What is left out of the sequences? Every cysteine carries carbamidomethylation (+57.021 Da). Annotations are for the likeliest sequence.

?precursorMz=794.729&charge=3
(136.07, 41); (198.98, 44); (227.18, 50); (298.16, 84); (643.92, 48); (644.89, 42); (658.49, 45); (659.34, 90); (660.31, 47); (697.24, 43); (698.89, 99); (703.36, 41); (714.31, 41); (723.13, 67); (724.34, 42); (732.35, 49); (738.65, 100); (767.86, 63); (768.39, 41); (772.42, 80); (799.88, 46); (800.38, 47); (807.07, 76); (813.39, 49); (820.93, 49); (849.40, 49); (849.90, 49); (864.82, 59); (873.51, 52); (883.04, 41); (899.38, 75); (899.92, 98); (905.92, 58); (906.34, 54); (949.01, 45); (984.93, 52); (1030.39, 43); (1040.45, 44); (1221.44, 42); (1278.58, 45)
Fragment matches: 659.34 [y7] | 772.42 [y8 +L] | 873.51 [y9 +T] | 1221.44 [y12 +PNH] | 1278.58 [y13 +G] | 813.39 [y16 2+ +YLA] | 899.92 [y18 2+ +GD] | 949.01 [y19 2+ +V] | 984.93 [y20 2+ +A] | 732.35 [y15 2+ or y22 3+] | 136.07 [immonium Y] | 660.31 [y7 isotope]
Putative peptide: STPEAVGDYLAGPNHTLPTSGAAR, probability 0.90
Molecular formula: C102H160N30O36
Calculated mass: 2381.1612 Da
Intensity explained: 31%
Bonds covered: 9 of 23
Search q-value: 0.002
Protein: Histidinol dehydrogenase (hisD, Q110G8)
Specificity: one end was not made by the enzyme

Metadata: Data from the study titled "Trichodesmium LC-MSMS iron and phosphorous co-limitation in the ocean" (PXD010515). The sample was prepared from Trichodesmium erythraeum IMS101. Sample conditions: strain: IMS101. Proteins were proteolysed with trypsin. Acquisition was done on Orbitrap Fusion. The fragment scans are low resolution (about ±0.5 m/z).